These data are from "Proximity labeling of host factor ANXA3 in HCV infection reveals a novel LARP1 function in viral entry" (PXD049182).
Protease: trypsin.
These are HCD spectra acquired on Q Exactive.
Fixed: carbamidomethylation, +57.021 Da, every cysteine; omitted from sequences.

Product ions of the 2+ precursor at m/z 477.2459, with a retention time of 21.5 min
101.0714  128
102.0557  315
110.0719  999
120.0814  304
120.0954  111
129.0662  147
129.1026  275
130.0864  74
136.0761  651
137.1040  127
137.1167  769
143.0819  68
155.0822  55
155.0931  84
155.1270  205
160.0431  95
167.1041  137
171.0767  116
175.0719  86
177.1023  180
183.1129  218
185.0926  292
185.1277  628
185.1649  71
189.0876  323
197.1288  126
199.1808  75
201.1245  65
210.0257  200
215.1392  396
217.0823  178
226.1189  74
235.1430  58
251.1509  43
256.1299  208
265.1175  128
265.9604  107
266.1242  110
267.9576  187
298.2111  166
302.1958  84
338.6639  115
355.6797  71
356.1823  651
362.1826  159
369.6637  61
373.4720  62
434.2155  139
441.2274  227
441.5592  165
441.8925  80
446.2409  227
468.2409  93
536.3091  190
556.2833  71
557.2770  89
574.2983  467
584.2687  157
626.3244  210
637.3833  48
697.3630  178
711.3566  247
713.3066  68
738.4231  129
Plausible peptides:
  EIHQFNR(+10.01) | 0.98
Elemental formula: C35[13C]6H62N10[15N]4O12; Monoisotopic mass: 952.4754 Da; Error: +1.9 ppm; Intensity explained: 37%; Backbone bonds with an ion: 4 of 6; From protein: Spectrin beta chain, non-erythrocytic 1 (SPTBN1, Q01082); Observed mass: 952.477 Da; Residues whose order the peaks leave open: E1-I2, F5-N6
Fragment ions:
ion	m/z
imm. Q	101.0714
a1	102.0557
imm. H	110.0719
imm. F	120.0814
y1	185.1277
a2	215.1392
y5(2+)	356.1823
b3-H2O	362.1826
y3	446.2409
parent-H2O(2+)	468.2409
y4-NH3	557.2770
y4	574.2983
y5	711.3566